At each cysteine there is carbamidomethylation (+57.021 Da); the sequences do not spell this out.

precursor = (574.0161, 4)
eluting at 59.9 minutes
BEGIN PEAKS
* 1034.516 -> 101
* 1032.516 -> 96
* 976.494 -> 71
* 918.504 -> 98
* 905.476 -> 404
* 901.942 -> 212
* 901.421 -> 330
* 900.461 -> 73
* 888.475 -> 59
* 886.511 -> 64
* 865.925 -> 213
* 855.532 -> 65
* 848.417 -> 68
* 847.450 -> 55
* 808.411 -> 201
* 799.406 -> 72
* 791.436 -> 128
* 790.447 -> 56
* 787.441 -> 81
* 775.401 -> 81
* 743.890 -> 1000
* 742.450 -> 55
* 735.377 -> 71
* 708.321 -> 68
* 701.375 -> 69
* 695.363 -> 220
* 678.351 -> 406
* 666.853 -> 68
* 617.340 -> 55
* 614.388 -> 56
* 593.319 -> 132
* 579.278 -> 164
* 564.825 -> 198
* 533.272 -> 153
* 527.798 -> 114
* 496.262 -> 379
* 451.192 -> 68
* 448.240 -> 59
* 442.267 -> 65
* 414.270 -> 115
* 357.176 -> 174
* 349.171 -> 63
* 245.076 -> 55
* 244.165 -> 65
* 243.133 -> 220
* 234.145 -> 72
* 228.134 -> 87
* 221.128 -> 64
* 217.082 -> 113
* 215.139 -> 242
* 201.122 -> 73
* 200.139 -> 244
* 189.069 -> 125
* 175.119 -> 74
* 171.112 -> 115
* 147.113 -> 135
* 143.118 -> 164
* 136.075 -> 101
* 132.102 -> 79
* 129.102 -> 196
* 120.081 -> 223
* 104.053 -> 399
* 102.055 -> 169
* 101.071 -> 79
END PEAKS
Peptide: MGSSEADEPGFMHAARPVTFR
Reliability: 90%
Monoisotopic mass: 2292.0416 Da | Precursor error: -2.7 ppm | Backbone bonds with an ion: 9 of 20 | Protein: Aspartate-alanine antiporter (aspT, A0A3E4I627) | Protein's organism: Bacteroides intestinalis | Precursor neutral mass: 2292.035 Da | Order not shown by the fragments: M1-G2, S3-A6, H13-F20
Peak assignments: {"immonium E": 102.055, "immonium M": 104.053, "immonium F": 120.081, "y1": 175.119, "b2": 189.069, "y13(3+)": 496.262, "y9(2+)": 527.798, "y10(2+)": 593.319, "y11(2+)": 666.853, "y12(2+)": 695.363, "y13-NH3(2+)": 735.377, "y13(2+)": 743.890, "y14-H2O(2+)": 799.406, "y14(2+)": 808.411, "y15(2+)": 865.925}
Likely interfering peptide: LENIVMVDSK (2+, m/z 574.30): y1 147.113, y2 234.145, b2 243.133, y3 349.171, b3 357.176, y4 448.240, y5 579.278, y6 678.351, y7 791.436, y8 905.476, y9 1034.516

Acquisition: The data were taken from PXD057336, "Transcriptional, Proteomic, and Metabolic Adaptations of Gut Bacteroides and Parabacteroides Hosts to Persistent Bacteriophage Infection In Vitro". For digestion, trypsin was used. The peptide ions were fragmented by HCD; the mass spectrometer was Orbitrap Exploris 480.